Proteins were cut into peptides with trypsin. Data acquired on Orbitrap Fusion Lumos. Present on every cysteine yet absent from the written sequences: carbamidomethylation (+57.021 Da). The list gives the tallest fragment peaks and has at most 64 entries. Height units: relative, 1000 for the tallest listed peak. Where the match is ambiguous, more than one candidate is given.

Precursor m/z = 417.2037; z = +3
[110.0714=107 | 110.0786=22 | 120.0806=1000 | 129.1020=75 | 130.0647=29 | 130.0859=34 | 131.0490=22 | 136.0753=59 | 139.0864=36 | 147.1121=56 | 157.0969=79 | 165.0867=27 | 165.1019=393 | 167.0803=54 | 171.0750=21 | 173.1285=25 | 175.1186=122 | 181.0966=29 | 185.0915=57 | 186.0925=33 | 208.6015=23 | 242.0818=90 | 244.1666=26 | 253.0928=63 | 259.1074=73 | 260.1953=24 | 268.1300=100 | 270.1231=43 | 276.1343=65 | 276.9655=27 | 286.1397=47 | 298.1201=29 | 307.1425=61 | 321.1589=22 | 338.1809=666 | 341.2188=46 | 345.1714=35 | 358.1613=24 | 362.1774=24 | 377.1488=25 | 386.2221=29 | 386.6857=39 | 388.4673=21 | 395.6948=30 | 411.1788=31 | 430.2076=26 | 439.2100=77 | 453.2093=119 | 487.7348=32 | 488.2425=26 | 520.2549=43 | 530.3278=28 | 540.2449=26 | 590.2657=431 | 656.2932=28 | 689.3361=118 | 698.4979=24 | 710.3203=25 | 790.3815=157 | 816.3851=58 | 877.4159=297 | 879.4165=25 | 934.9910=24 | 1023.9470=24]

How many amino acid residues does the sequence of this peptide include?
The peptide is 10 residues long.

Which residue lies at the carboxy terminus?
Arginine, i.e. R.

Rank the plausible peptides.
1) FQPSTVHDYR | 99%

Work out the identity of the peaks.
120.0806 is imm(F) | 338.1809 is y2 | 590.2657 is y4 | 877.4159 is y7 | 790.3815 is y6 | 175.1186 is y1 | 453.2093 is y3 | 689.3361 is y5 | 110.0714 is imm(H) | 268.1300 is internal PST-H2O | 157.0969 is internal PS-CO | 439.2100 is y7^2+ | 259.1074 is b2-NH3 | 276.1343 is b2 | 253.0928 is internal HD | 136.0753 is imm(Y) | 185.0915 is internal PS | 167.0803 is internal PS-H2O | 286.1397 is internal PST | 386.6857 is y6-H2O^2+ | 345.1714 is y5^2+ | 487.7348 is y8^2+ | 395.6948 is y6^2+ | 430.2076 is y7-H2O^2+ | 321.1589 is y2-NH3